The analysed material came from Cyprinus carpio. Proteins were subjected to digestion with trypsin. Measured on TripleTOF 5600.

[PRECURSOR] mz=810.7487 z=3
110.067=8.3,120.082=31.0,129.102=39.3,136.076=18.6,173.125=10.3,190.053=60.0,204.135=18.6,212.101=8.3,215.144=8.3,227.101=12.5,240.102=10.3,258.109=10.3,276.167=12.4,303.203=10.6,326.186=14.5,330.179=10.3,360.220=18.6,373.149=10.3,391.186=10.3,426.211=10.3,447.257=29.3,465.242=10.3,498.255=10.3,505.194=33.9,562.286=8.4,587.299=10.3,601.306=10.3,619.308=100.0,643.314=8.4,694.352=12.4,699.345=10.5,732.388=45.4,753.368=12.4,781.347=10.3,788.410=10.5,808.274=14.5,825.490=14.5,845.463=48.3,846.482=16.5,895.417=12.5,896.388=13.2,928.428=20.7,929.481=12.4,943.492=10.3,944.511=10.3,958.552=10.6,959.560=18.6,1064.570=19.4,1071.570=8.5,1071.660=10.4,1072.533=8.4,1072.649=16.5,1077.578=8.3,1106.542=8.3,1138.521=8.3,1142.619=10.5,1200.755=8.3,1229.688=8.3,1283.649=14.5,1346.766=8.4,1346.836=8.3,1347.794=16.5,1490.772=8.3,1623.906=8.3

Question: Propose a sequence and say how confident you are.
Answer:
1. [Acetyl]-M[Oxidation]NPEYDYLFKLLLIGDSGVGK - 99%

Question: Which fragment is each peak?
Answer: 204.14 y(2), 303.20 y(3), 360.22 y(4), 447.26 y(5), 562.29 y(6), 619.31 y(7), 732.39 y(8), 845.46 y(9), 958.55 y(10), 1071.66 y(11), 190.05 b(1), 808.27 b(6), 129.10 y(1)-H2O, 373.15 a(3), 212.10 NP internal, 227.10 PE internal, 505.19 PEYD internal, 120.08 immonium F, 136.08 immonium Y

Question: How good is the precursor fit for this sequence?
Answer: Calculated m/z 810.7469 implies an error of +2.2 ppm.

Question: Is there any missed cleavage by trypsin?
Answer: missed=1; after K10.

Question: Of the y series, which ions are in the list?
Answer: y2, y3, y4, y5, y6, y7, y8, y9, y10 and y11.